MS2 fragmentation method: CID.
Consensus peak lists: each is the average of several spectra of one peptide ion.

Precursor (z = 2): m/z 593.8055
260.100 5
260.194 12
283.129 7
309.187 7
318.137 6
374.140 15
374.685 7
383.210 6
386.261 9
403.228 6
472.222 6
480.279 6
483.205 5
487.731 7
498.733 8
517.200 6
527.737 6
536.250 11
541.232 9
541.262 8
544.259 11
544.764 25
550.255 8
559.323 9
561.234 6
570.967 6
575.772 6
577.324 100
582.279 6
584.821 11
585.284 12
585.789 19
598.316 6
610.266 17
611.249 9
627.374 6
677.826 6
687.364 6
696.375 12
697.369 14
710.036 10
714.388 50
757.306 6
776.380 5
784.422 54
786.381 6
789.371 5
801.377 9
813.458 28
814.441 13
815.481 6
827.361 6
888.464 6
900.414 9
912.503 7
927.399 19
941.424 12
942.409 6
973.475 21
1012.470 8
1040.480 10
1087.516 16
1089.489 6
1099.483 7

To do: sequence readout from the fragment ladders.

The 2+ precursor at m/z 593.8055 corresponds to a neutral mass of 1185.596 Da.

y ions in order from the C-terminus, measured from water plus a proton (19.018):
y2 260.194: +241.176 = maybe K + L/I; order not shown
y4 480.279: +220.085 = maybe G + Y; order not shown
y5 577.324: +97.045 = P
y6 714.388: +137.064 = H
y7 813.458: +99.070 = V
y ion 973.475: +160.017 = maybe C + G; order not shown
y ion 1087.516: +114.041 = N
Final y -> MH+: 99.09 = V

b ladder (N-terminus first), start = proton (1.007):
b ion 374.140: +373.133 = a gap, not read here
b ion 610.266: +236.126 = maybe H + V; order not shown
b ion 927.399: +317.133 = maybe M + W; order not shown
b ion 1040.480: +113.081 = L/I
Interval from the last b ion to the full peptide (MH+ less H2O): 128.11 = K

These singly charged ions give only part of the sequence: VN<gap 160.017>VHP<gap 220.085>LK. Mass does not tell L from I, so L stands for either.

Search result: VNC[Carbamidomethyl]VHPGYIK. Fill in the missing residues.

160.017: C[Carbamidomethyl], 160.031 by calculation
220.085: GY, 220.085 by calculation
The peptide's calculated mass is 1185.596 Da.

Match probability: 99%
Annotated peaks:
ion	m/z
y2+	260.194
y4+	480.279
y5+	577.324
y6+	714.388
y7+	813.458
y8+	973.475
y9+	1087.516
y9++	544.259
b3+	374.140
b5+	610.266
b8+	927.399
b9+	1040.480
y6-NH3+	697.369
a5+	582.279
prec-NH3++	585.284
int. C[Carbamidomethyl]V	260.100
int. PGY	318.137